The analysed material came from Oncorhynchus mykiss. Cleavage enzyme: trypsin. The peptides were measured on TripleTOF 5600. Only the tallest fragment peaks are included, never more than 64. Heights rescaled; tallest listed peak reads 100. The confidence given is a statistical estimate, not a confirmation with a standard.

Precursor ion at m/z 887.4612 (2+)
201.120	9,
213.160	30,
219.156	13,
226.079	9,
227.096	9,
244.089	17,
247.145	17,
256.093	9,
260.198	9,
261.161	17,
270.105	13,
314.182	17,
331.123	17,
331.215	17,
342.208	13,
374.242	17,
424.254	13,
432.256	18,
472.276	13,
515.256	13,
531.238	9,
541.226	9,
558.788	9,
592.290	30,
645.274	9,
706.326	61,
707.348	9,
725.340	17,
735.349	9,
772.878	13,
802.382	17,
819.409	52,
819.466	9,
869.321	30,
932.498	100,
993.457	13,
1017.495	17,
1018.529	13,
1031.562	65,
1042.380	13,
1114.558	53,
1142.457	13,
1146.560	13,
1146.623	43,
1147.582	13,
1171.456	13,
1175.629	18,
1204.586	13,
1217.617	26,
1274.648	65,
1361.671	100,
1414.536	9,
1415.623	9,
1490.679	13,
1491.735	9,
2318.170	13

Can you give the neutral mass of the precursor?
The expression (m/z − 1.00728) × 2 evaluates to 1772.908 Da.

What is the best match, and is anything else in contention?
#1 VLAESGADVIINC(cam)TGVR, probability 0.99

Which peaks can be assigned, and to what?
932.498 y8, 1361.671 y13, 1274.648 y12, 1031.562 y9, 706.326 y6, 819.409 y7, 213.160 b2, 592.290 y5, 1217.617 y11, 432.256 y4, 314.182 y3-NH3, 331.123 int SGAD, 802.382 y7-NH3, 725.340 b8-H2O, 772.878 y15-NH3^2

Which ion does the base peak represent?
Identity of m/z 932.498: y8 - the last 8 residues (IINCTGVR), charge 1+.